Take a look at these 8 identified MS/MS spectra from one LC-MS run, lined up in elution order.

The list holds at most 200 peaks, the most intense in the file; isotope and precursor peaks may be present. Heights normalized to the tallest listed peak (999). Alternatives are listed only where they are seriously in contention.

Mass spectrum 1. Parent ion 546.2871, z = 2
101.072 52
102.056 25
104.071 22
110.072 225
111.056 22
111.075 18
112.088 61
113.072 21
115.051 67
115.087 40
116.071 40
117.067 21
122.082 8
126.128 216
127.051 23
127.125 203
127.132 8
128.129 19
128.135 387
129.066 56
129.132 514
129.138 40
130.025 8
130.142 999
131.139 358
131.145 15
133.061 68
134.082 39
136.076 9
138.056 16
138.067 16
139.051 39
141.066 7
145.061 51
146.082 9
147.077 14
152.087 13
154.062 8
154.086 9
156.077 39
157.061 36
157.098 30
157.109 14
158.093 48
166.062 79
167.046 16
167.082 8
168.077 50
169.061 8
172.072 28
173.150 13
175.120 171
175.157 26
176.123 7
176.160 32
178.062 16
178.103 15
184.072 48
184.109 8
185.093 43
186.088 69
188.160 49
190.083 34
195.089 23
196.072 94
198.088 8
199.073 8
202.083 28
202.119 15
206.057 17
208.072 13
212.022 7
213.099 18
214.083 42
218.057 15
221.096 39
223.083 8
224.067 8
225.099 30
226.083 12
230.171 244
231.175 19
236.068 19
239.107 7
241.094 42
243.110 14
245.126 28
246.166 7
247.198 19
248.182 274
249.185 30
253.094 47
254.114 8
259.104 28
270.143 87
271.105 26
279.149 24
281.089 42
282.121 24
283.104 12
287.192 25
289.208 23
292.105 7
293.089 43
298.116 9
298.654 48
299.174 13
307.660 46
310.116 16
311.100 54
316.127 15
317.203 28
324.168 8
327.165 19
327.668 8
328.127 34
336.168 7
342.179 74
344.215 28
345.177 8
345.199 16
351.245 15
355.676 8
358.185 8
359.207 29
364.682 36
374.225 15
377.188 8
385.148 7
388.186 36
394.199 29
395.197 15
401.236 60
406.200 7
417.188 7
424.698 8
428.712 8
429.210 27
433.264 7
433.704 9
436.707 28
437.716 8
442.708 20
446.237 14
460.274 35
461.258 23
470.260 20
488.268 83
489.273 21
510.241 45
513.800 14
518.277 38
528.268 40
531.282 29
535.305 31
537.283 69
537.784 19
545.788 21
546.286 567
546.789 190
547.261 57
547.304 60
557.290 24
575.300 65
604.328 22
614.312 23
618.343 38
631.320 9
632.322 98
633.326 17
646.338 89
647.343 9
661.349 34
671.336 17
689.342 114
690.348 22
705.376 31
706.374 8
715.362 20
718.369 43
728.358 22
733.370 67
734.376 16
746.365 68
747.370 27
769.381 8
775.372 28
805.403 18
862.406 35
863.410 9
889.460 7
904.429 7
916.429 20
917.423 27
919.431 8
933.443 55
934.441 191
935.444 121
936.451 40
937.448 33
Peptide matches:
1) [+229.1629]-SGSGQSPSR, probability 0.98
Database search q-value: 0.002 | Specificity: one end was not made by the enzyme
Annotated peaks: y1+ 175.120; y3+ 359.207; y4+ 446.237; y6+ 631.320; y8+ 775.372; y8++ 388.186; b1+ 317.203; b2+ 374.225; b3+ 461.258; b4+ 518.277; b5+ 646.338; b6+ 733.370; y1-H2O+ 157.109; y1-NH3+ 158.093; y2-NH3+ 245.126; y3-NH3+ 342.179; y4-NH3+ 429.210; b6-H2O+ 715.362; a1+ 289.208; a3+ 433.264; a5+ 618.343; a6+ 705.376; p-H2O++ 537.283; p++ 546.286; imm Q 101.072; imm R-NH3 112.088; intact tag 230.171; reporter ion 126.128; reporter ion 127.125; reporter ion 127.132; reporter ion 128.129; reporter ion 128.135; reporter ion 129.132; reporter ion 129.138; reporter ion 130.142; reporter ion 131.139; reporter ion 131.145; y1+ iso1 176.123; intact tag iso1 231.175; p-H2O++ iso1 537.784; p++ iso1 546.789; b5+ iso1 647.343; a6+ iso1 706.374; b6+ iso1 734.376

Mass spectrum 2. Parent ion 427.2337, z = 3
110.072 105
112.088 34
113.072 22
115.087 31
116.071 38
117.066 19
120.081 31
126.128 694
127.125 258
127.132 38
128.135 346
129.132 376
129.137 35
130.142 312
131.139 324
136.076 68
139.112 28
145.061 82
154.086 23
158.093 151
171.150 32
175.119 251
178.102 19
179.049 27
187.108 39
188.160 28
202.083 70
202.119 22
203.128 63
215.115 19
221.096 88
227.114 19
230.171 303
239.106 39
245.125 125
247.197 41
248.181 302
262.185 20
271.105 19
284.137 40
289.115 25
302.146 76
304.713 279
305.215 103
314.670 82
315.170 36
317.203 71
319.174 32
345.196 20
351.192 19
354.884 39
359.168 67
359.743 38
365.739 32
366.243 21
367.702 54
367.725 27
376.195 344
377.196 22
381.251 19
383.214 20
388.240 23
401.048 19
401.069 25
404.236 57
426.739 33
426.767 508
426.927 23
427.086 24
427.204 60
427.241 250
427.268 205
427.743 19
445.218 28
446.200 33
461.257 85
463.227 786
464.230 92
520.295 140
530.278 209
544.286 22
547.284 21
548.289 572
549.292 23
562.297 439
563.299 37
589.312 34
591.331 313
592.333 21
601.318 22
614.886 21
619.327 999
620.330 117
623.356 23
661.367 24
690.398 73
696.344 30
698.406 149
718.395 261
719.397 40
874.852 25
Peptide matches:
1) [+229.1629]-SSGSAVVSGGSR, probability 0.99
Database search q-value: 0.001 | Specificity: one end was not made by the enzyme
Annotated peaks: y1+ 175.119; y3+ 319.174; y4+ 376.195; y5+ 463.227; y6+ 562.297; y7+ 661.367; b1+ 317.203; b2+ 404.236; b3+ 461.257; b4+ 548.289; b5+ 619.327; b6+ 718.395; y1-NH3+ 158.093; y2-NH3+ 245.125; y3-NH3+ 302.146; y4-NH3+ 359.168; y5-H2O+ 445.218; y5-NH3+ 446.200; y6-H2O+ 544.286; b4-H2O+ 530.278; b5-H2O+ 601.318; a4+ 520.295; a5+ 591.331; a6+ 690.398; SG-CO internal 117.066; SG internal 145.061; VS internal 187.108; SGG internal 202.083; SGGS internal 289.115; GSAV internal 315.170; imm R-NH3 112.088; intact tag 230.171; reporter ion 126.128; reporter ion 127.125; reporter ion 127.132; reporter ion 128.135; reporter ion 129.132; reporter ion 129.137; reporter ion 130.142; reporter ion 131.139; y4+ iso1 377.196; y5+ iso1 464.230; b4+ iso1 549.292; y6+ iso1 563.299; a5+ iso1 592.333; b5+ iso1 620.330; b6+ iso1 719.397

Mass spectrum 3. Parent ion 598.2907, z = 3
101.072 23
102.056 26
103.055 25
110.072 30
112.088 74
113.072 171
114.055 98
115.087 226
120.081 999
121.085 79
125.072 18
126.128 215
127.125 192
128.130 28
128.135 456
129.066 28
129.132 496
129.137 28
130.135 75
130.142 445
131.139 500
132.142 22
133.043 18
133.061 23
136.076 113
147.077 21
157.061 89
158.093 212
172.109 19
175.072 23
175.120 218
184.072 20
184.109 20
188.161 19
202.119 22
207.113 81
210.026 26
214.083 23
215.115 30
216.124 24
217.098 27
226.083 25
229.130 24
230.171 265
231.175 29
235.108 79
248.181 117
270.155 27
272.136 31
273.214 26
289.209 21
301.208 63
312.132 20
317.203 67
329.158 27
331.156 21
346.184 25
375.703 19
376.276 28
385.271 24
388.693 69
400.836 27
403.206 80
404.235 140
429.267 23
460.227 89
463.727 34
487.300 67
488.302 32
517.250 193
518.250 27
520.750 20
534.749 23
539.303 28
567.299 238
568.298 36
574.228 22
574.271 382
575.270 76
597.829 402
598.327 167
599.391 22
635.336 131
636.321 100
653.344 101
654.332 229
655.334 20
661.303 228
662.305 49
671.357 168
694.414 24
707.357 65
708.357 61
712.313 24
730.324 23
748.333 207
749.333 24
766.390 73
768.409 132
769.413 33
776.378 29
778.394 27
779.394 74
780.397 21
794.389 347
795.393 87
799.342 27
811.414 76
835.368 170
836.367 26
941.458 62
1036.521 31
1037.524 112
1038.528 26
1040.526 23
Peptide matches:
1) [+229.1629]-SSYSRFSSSGGGGGGGR selected as M+1, probability 0.99
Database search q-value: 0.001
Annotated peaks: y1+ 175.120; y4+ 346.184; y5+ 403.206; y6+ 460.227; y7+ 517.250; y8+ 574.271; y9+ 661.303; y9++ 331.156; y10+ 748.333; y11+ 835.368; b1+ 317.203; b2+ 404.235; b3+ 567.299; b4+ 654.332; y1-NH3+ 158.093; y2-NH3+ 215.115; y3-NH3+ 272.136; y4-NH3+ 329.158; y10-H2O+ 730.324; b4-H2O+ 636.321; a1+ 289.209; a3+ 539.303; SS-CO internal 147.077; SS-H2O internal 157.061; SS internal 175.072; FS-CO internal 207.113; FS-H2O internal 217.098; FS internal 235.108; imm R-NH3 112.088; imm F 120.081; imm Y 136.076; intact tag 230.171; reporter ion 126.128; reporter ion 127.125; reporter ion 128.130; reporter ion 128.135; reporter ion 129.132; reporter ion 129.137; reporter ion 130.135; reporter ion 130.142; reporter ion 131.139; imm F iso1 121.085; reporter ion iso1 132.142; intact tag iso1 231.175; y7+ iso1 518.250; b3+ iso1 568.298; y8+ iso1 575.270; b4+ iso1 655.334; y9+ iso1 662.305; y10+ iso1 749.333; y11+ iso1 836.367

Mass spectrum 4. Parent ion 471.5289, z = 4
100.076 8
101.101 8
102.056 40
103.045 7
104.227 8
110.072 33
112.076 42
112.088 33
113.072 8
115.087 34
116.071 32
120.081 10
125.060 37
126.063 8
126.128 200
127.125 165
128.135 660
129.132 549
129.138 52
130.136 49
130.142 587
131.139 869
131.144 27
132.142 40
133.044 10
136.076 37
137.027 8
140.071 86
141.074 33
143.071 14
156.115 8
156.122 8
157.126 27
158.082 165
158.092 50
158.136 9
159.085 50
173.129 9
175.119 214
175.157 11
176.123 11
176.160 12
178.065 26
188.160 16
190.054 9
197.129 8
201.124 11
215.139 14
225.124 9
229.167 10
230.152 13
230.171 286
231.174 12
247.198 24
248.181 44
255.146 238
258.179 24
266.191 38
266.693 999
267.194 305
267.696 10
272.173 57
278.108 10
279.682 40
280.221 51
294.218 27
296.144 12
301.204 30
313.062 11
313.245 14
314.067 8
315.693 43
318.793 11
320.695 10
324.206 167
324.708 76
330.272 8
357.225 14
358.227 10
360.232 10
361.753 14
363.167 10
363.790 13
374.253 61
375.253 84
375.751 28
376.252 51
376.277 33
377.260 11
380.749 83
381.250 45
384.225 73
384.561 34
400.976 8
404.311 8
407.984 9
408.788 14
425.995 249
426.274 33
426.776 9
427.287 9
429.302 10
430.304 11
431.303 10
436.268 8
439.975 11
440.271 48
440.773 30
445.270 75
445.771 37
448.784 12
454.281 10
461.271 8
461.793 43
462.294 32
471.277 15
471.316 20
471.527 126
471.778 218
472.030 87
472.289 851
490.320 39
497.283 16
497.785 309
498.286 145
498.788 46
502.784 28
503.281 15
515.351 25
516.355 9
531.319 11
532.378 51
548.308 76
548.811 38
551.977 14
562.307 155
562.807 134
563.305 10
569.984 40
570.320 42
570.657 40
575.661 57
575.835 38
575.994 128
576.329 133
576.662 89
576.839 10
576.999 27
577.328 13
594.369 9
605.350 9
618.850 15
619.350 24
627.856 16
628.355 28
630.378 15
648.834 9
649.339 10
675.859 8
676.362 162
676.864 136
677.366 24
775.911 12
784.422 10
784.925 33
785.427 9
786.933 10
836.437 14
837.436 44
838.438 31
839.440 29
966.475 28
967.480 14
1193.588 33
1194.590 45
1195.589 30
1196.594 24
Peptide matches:
1) [+229.1629]-K[+229.1629]YEDEIN[+0.9840]K[+229.1629]R, probability 0.99
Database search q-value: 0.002
Annotated peaks: y1+ 175.119; y2+ 532.378; y2++ 266.693; y3++ 324.206; y4++ 380.749; y5++ 445.270; y6++ 502.784; y8++ 648.834; b1++ 294.218; b3++ 440.271; b4++ 497.785; b5++ 562.307; b6++ 618.850; b7++ 676.362; y1-NH3+ 158.092; y2-NH3+ 515.351; y2-NH3++ 258.179; y3-NH3+ 630.378; y3-NH3++ 315.693; y5-H2O++ 436.268; p++++ 471.527; imm E 102.056; imm R-NH3 112.088; imm Y 136.076; intact tag 230.171; reporter ion 126.128; reporter ion 127.125; reporter ion 128.135; reporter ion 129.132; reporter ion 129.138; reporter ion 130.136; reporter ion 130.142; reporter ion 131.139; reporter ion 131.144; reporter ion iso1 132.142; y1+ iso1 176.123; intact tag iso1 231.174; y2++ iso1 267.194; y2++ iso2 267.696; y3++ iso1 324.708; y4++ iso1 381.250; b3++ iso1 440.773; y5++ iso1 445.771; p++++ iso1 471.778; p++++ iso2 472.030; b4++ iso1 498.286; b4++ iso2 498.788; y6++ iso1 503.281; y2-NH3+ iso1 516.355; b5++ iso1 562.807; b5++ iso2 563.305; y8++ iso1 649.339; b7++ iso1 676.864; b7++ iso2 677.366

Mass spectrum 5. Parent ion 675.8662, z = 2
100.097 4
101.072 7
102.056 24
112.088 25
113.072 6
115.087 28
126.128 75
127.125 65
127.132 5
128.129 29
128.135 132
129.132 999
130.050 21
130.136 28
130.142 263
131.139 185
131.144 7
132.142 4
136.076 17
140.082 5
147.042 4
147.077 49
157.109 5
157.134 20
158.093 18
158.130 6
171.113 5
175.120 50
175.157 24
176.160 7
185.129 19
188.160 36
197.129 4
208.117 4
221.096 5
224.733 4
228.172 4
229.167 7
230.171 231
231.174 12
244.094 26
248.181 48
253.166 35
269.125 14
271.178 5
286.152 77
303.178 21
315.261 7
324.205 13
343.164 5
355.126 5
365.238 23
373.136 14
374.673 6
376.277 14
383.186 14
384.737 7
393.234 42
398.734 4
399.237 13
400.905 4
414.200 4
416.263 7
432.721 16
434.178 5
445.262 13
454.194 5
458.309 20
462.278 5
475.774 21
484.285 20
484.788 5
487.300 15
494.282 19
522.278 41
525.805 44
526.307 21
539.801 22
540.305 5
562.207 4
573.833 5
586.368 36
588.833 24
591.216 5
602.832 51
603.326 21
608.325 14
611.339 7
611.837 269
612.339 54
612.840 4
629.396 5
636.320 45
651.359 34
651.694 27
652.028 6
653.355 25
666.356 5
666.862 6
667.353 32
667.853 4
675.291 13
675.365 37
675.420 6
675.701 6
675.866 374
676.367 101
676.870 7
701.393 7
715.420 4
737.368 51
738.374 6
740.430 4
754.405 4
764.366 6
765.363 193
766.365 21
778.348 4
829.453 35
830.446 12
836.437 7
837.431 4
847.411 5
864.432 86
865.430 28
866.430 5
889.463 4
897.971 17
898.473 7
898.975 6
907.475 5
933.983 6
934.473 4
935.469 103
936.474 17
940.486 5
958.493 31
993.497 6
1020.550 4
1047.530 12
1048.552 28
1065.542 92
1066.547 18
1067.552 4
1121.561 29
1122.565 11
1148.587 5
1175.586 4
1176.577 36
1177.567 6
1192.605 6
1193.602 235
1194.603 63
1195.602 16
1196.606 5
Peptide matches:
1) [+229.1629]-YENEVALRQ, probability 0.99
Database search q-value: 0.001 | Specificity: one end was not made by the enzyme
Annotated peaks: y1+ 147.077; y2+ 303.178; y3+ 416.263; y4+ 487.300; y5+ 586.368; y7+ 829.453; y8+ 958.493; b1+ 393.234; b2+ 522.278; b3+ 636.320; b4+ 765.363; b5+ 864.432; b6+ 935.469; b7+ 1048.552; b8++ 602.832; y2-NH3+ 286.152; y3-NH3+ 399.237; y8-H2O+ 940.486; b5-NH3+ 847.411; a1+ 365.238; a2+ 494.282; a3+ 608.325; a4+ 737.368; a5+ 836.437; a6+ 907.475; p-H2O++ 666.862; p-NH3++ 667.353; p++ 675.866; NEV internal 343.164; ENE-H2O internal 355.126; ENE internal 373.136; NEVA internal 414.200; imm Q 101.072; imm E 102.056; imm R-NH3 112.088; imm Y 136.076; intact tag 230.171; reporter ion 126.128; reporter ion 127.125; reporter ion 127.132; reporter ion 128.129; reporter ion 128.135; reporter ion 129.132; reporter ion 130.136; reporter ion 130.142; reporter ion 131.139; reporter ion 131.144; reporter ion iso1 132.142; intact tag iso1 231.174; p-NH3++ iso1 667.853; p++ iso1 676.367; p++ iso2 676.870; a4+ iso1 738.374; b4+ iso1 766.365; b5+ iso1 865.430; b5+ iso2 866.430; b6+ iso1 936.474

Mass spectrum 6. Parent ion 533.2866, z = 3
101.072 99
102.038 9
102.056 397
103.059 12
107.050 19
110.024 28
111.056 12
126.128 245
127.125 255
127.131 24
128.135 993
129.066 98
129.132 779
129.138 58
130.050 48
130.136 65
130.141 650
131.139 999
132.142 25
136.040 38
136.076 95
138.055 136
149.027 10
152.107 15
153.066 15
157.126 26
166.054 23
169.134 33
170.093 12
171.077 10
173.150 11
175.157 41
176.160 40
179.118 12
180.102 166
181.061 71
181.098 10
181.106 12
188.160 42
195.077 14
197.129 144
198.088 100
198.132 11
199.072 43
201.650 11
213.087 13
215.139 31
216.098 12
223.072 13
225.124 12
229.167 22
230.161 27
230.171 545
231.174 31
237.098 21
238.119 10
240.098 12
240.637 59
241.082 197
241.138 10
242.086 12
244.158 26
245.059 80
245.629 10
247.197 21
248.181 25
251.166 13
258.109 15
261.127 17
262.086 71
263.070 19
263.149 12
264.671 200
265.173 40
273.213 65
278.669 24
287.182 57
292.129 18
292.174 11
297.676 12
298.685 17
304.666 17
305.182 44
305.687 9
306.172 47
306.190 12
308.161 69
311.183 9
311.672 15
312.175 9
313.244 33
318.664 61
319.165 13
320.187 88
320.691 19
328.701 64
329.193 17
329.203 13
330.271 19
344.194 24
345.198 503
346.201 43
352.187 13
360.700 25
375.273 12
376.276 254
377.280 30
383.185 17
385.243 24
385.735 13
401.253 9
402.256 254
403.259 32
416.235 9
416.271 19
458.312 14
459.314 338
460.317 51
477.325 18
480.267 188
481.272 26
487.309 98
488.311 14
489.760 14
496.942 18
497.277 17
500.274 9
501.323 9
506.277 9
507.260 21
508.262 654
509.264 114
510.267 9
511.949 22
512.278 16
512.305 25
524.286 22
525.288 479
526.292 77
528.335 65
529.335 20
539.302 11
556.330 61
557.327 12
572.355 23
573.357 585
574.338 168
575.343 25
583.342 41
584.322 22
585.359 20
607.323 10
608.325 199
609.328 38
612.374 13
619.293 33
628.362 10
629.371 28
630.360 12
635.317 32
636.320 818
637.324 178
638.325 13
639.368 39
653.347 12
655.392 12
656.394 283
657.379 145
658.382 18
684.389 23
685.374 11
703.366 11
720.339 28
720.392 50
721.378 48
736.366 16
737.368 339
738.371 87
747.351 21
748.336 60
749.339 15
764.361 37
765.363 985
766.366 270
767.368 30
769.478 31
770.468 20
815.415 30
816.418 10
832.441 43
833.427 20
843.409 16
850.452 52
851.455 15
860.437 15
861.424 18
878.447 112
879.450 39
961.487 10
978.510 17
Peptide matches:
1) [+229.1629]-DYQELM[+15.9949]NT[-18.0106]K[+229.1629], probability 0.90
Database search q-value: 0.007
Annotated peaks: y1+ 376.276; y2+ 459.314; y2++ 230.161; y3+ 573.357; y3++ 287.182; y4+ 720.392; y4++ 360.700; b1+ 345.198; b2+ 508.262; b3+ 636.320; b4+ 765.363; b5+ 878.447; y3-NH3+ 556.330; y3-NH3++ 278.669; y4-CH4SO+ 656.394; y4-NH3+ 703.366; y4-CH4SO++ 328.701; y4-NH3++ 352.187; y5-CH4SO+ 769.478; b3-NH3+ 619.293; b4-H2O+ 747.351; b4-NH3+ 748.336; b5-H2O+ 860.437; b5-NH3+ 861.424; b6-CH4SO+ 961.487; a2+ 480.267; a3+ 608.325; a4+ 737.368; a5+ 850.452; p-CH4SO+++ 511.949; NT[-18.0106]-CO internal 170.093; NT[-18.0106] internal 198.088; QE-H2O internal 240.098; QE internal 258.109; LM[+15.9949] internal 261.127; M[+15.9949]N internal 262.086; YQ internal 292.129; imm Q 101.072; imm E 102.056; imm Y 136.076; intact tag 230.171; reporter ion 126.128; reporter ion 127.125; reporter ion 127.131; reporter ion 128.135; reporter ion 129.132; reporter ion 129.138; reporter ion 130.136; reporter ion 130.141; reporter ion 131.139; imm E iso1 103.059; reporter ion iso1 132.142; intact tag iso1 231.174; y4-CH4SO++ iso1 329.203; b1+ iso1 346.201; y1+ iso1 377.280; y2+ iso1 460.317; a2+ iso1 481.272; b2+ iso1 509.264; b2+ iso2 510.267; a3+ iso1 609.328; b3+ iso1 637.324; b3+ iso2 638.325; a4+ iso1 738.371; b4-NH3+ iso1 749.339; b4+ iso1 766.366; b4+ iso2 767.368; a5+ iso1 851.455; b5+ iso1 879.450

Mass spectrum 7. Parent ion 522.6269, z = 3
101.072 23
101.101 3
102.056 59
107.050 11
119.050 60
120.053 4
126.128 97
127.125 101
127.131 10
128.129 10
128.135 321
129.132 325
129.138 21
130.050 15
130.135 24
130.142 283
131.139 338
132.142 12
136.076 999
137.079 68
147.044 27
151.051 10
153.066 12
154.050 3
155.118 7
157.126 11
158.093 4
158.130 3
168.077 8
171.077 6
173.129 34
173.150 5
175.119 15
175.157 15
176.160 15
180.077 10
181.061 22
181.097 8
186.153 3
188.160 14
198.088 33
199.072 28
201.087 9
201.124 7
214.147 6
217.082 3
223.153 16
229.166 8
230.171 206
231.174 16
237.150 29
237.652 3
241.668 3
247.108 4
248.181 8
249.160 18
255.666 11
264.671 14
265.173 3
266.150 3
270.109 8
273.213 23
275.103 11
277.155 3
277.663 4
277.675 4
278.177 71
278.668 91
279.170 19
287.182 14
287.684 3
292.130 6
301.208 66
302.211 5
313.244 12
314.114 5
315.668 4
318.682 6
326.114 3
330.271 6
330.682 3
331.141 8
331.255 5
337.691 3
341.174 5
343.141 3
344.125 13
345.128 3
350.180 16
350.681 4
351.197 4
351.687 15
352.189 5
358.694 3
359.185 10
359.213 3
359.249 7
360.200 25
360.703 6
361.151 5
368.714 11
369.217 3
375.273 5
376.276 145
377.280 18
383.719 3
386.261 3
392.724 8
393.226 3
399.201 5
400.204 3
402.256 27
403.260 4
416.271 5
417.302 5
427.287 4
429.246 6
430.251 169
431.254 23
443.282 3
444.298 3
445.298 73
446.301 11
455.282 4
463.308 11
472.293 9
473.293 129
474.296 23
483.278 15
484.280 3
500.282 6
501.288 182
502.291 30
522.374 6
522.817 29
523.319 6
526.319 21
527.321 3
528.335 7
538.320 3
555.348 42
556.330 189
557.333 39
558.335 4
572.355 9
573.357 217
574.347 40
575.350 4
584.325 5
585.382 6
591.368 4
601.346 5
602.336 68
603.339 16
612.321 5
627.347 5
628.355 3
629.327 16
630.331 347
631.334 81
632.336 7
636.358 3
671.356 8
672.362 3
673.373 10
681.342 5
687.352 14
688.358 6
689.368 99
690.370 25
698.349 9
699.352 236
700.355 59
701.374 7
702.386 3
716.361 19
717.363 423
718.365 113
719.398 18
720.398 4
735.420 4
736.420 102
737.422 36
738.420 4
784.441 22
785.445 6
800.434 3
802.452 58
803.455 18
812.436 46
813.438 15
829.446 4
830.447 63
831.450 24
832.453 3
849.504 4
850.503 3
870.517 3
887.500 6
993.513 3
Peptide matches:
1) [+229.1629]-AEAESLYQS[-18.0106]K[+229.1629], probability 0.90
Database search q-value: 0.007
Annotated peaks: y1+ 376.276; y2+ 445.298; y2++ 223.153; y3+ 573.357; y3++ 287.182; y4+ 736.420; y4++ 368.714; y5+ 849.504; b1+ 301.208; b2+ 430.251; b3+ 501.288; b4+ 630.331; b5+ 717.363; b6+ 830.447; b7+ 993.513; y1-NH3+ 359.249; y2-H2O+ 427.287; y2-H2O++ 214.147; y3-H2O+ 555.348; y3-NH3+ 556.330; y3-H2O++ 278.177; y3-NH3++ 278.668; y4-NH3+ 719.398; y4-NH3++ 360.200; b3-H2O+ 483.278; b4-H2O+ 612.321; b5-H2O+ 699.352; b6-H2O+ 812.436; a1+ 273.213; a2+ 402.256; a3+ 473.293; a4+ 602.336; a5+ 689.368; a6+ 802.452; SL-CO internal 173.129; QS[-18.0106]-H2O internal 180.077; QS[-18.0106] internal 198.088; ES-H2O internal 199.072; EA internal 201.087; SL internal 201.124; ES internal 217.082; LY-CO internal 249.160; LY internal 277.155; YQ internal 292.130; YQS[-18.0106]-H2O internal 343.141; YQS[-18.0106] internal 361.151; imm Q 101.072; imm E 102.056; imm Y 136.076; intact tag 230.171; reporter ion 126.128; reporter ion 127.125; reporter ion 127.131; reporter ion 128.129; reporter ion 128.135; reporter ion 129.132; reporter ion 129.138; reporter ion 130.135; reporter ion 130.142; reporter ion 131.139; reporter ion iso1 132.142; imm Y iso1 137.079; intact tag iso1 231.174; y3-NH3++ iso1 279.170; y3++ iso1 287.684; b1+ iso1 302.211; y4-NH3++ iso1 360.703; y4++ iso1 369.217; y1+ iso1 377.280; a2+ iso1 403.260; b2+ iso1 431.254; y2+ iso1 446.301; a3+ iso1 474.296; b3-H2O+ iso1 484.280; b3+ iso1 502.291; y3-NH3+ iso1 557.333; y3-NH3+ iso2 558.335; a4+ iso1 603.339; b4+ iso1 631.334; b4+ iso2 632.336; a5+ iso1 690.370; b5-H2O+ iso1 700.355; b5+ iso1 718.365; y4-NH3+ iso1 720.398; y4+ iso1 737.422; y4+ iso2 738.420; a6+ iso1 803.455; b6-H2O+ iso1 813.438; b6+ iso1 831.450; b6+ iso2 832.453; y5+ iso1 850.503

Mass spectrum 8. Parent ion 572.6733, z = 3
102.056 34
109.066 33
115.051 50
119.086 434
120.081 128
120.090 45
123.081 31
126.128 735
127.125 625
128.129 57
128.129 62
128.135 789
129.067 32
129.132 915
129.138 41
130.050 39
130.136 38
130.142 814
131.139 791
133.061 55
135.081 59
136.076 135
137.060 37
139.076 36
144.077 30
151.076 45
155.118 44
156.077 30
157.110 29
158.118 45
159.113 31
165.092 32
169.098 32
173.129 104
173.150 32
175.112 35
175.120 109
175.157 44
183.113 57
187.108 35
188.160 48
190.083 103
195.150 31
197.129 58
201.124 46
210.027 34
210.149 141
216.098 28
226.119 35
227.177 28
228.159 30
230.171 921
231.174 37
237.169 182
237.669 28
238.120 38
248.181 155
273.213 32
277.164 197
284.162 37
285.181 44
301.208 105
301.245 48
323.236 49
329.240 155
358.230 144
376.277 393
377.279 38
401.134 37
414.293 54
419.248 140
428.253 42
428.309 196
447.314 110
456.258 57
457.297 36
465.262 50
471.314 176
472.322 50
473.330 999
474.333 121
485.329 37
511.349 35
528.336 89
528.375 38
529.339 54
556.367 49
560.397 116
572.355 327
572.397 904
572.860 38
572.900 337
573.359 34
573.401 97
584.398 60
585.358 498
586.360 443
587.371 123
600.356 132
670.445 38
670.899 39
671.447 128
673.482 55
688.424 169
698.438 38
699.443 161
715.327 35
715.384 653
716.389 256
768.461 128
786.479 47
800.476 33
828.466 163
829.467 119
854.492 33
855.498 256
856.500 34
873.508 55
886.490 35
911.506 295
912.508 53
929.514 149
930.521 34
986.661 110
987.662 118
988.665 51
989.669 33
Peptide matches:
1) [+229.1629]-VVGDDLTVTNPK[+229.1629], probability 0.99
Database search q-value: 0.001 | Specificity: one end was not made by the enzyme
Annotated peaks: y1+ 376.277; y2+ 473.330; y2++ 237.169; y3+ 587.371; y4+ 688.424; b1+ 329.240; b2+ 428.309; b3+ 485.329; b4+ 600.356; b5+ 715.384; b6+ 828.466; b7+ 929.514; b7-H2O+ 911.506; a1+ 301.245; a6+ 800.476; intact tag 230.171; reporter ion 126.128; reporter ion 127.125; reporter ion 128.129; reporter ion 128.129; reporter ion 128.135; reporter ion 129.132; reporter ion 129.138; reporter ion 130.136; reporter ion 130.142; reporter ion 131.139; intact tag iso1 231.174; y2++ iso1 237.669; y1+ iso1 377.279; y2+ iso1 474.333; b5+ iso1 716.389; b6+ iso1 829.467; b7-H2O+ iso1 912.508; b7+ iso1 930.521

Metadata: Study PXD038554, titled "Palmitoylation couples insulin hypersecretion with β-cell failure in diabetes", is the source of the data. Source organism: Mus musculus. Islet lysates blocked with MMTS, palmitoylated proteins captured on thiopropyl-sepharose with hydroxylamine cleavage (acyl-RAC), trypsin digested, TMT10plex labelled, nano-LC-MS/MS on Q Exactive HF. The sample: material: pancreatic islets; extract: acyl-RAC palmitoylated protein enrichment. Proteins were digested with trypsin. For these measurements the instrument was Q Exactive HF.